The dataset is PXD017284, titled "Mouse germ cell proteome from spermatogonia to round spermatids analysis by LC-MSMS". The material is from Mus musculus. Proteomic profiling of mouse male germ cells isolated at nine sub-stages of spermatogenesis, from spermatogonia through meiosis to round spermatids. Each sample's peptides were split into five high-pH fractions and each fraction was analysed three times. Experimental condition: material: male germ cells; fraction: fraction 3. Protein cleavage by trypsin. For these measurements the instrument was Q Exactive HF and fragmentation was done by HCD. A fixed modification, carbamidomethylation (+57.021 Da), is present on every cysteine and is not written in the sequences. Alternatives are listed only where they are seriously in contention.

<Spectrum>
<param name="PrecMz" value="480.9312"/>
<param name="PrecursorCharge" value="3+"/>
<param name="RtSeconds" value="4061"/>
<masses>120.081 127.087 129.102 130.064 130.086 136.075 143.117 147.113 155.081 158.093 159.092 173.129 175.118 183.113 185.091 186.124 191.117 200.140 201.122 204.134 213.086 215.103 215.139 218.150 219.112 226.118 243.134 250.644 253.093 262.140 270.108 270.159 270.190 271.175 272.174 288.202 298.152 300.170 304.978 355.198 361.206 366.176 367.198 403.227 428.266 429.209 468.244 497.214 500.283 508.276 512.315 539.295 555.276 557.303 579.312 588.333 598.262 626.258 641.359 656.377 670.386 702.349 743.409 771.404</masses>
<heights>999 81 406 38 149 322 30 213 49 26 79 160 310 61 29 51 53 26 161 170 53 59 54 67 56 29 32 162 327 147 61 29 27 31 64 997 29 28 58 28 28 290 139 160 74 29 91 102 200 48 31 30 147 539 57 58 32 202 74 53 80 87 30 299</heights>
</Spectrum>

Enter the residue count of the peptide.
Residue count: 12.

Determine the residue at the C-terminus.
Arginine (R).

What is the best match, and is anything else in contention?
KWLEVDIGPDIR
P(correct): 99%

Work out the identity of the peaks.
y1 (175.118), y2 (288.202), y3 (403.227), y4 (500.283), y4 2+ (250.644), y6 (670.386), b2 2+ (158.093), b3 (428.266), b4 (557.303), b5 (656.377), b6 (771.404), y2-H2O (270.190), y2-NH3 (271.175), b2-NH3 (298.152), b4-H2O (539.295), a6 (743.409), internal-GPD (270.108), internal-WLE (429.209), W immonium (159.092)
Likely interfering peptide: DHIMEIFSTYGK, charge 3, m/z 480.90; its peaks: y1 (147.113), y2 (204.134), b2 (253.093), b3 (366.176), y3 (367.198), y4 (468.244), b4 (497.214), y5 (555.276), b5 (626.258), y6 (702.349)